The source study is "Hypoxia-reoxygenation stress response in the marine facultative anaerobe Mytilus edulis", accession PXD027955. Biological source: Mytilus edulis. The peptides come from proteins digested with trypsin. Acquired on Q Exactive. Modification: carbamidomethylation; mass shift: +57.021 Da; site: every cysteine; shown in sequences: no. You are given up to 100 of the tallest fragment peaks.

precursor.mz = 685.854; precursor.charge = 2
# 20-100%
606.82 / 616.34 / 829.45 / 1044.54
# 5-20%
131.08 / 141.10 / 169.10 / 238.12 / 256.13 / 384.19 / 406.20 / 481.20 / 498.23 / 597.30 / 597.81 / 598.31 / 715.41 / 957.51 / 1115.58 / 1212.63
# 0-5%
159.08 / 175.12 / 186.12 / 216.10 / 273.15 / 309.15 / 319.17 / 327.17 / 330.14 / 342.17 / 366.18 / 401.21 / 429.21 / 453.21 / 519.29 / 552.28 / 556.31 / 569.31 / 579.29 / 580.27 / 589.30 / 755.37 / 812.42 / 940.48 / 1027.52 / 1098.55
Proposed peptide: SAPASQNVPLSGSR
Probability: 0.99
Not ruled out: nothing close
PTMs: none
Molecular formula: C56H95N19O21
Monoisotopic mass: 1369.6950 Da
Backbone bonds with an ion: 11 of 13
Protein match: Dihydrolipoyllysine-residue succinyltransferase component of 2-oxoglutarate dehydrogenase complex, mitochondrial (MEDL_41700, A0A8S3TBG8)
Residues: 224-237
Species: Mytilus edulis
Observed mass: 1369.693 Da
Residues whose order the peaks leave open: S1-A2, G12-S13
Assigned peaks: 131.08 (a2), 141.10 (internal AP-CO), 159.08 (b2), 169.10 (internal AP), 175.12 (y1), 216.10 (internal SQ), 238.12 (b3-H2O), 256.13 (b3), 309.15 (b4-H2O), 319.17 (y3), 327.17 (b4), 330.14 (internal SQN), 342.17 (internal QNV), 384.19 (internal PASQ), 406.20 (y4), 429.21 (internal SQNV), 498.23 (internal PASQN), 519.29 (y5), 597.30 (internal PASQNV), 597.81 (y12-H2O^2), 598.31 (y12-NH3^2), 606.82 (y12^2), 616.34 (y6), 715.41 (y7), 755.37 (b8), 812.42 (y8-NH3), 829.45 (y8), 940.48 (y9-NH3), 957.51 (y9), 1044.54 (y10), 1098.55 (y11-NH3), 1115.58 (y11), 1212.63 (y12)